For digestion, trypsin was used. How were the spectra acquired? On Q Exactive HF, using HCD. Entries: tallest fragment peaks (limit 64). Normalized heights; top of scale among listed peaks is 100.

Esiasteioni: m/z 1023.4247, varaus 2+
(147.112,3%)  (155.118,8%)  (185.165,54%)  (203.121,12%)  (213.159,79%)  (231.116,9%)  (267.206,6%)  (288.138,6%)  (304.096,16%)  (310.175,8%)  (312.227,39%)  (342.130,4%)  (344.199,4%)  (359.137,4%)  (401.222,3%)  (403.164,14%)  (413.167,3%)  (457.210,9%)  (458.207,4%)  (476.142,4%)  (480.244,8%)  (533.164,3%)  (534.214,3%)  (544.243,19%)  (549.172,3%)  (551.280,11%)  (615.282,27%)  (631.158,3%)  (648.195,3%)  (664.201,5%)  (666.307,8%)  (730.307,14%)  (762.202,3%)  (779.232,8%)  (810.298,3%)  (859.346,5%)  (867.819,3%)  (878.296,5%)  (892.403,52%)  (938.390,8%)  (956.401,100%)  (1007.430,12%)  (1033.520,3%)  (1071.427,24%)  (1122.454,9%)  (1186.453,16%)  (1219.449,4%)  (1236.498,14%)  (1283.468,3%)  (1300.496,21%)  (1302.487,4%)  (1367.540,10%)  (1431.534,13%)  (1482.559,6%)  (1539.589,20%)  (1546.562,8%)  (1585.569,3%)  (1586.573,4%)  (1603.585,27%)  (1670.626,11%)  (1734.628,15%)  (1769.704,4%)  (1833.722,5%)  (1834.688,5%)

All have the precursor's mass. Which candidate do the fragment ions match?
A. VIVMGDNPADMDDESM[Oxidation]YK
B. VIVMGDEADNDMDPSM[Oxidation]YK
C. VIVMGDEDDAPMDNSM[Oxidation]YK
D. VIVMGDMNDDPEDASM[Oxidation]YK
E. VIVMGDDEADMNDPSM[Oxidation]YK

The answer is D.

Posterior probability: 0.99
Identified fragments: y8 (956.401) | b2 (213.159) | a2 (185.165) | y8-CH4SO (892.403) | b3 (312.227) | y14 (1603.585) | y5 (615.282) | y9 (1071.427) | y11 (1300.496) | y14-CH4SO (1539.589) | y4 (544.243) | internal-MGD (304.096) | y10 (1186.453) | y15 (1734.628) | y6 (730.307) | internal-VMGD (403.164) | y11-CH4SO (1236.498) | y12 (1431.534) | y9-CH4SO (1007.430) | internal-VM-CO (203.121) | y15-CH4SO (1670.626) | y5-CH4SO (551.280) | y12-CH4SO (1367.540) | internal-VM (231.116) | y3 (457.210) | y10-CH4SO (1122.454) | y8-H2O (938.390) | y2 (310.175) | y13 (1546.562) | y4-CH4SO (480.244) | y6-CH4SO (666.307) | y13-CH4SO (1482.559) | internal-VMG (288.138) | y7 (859.346) | y16-CH4SO (1769.704) | internal-DMND (476.142) | internal-DPE (342.130) | internal-IVM (344.199) | y14-H2O 13C (1586.573) | y14-H2O (1585.569) | y15²⁺ (867.819) | internal-IVMG (401.222) | y1 (147.112) | y11-NH3 (1283.468) | internal-PEDA (413.167)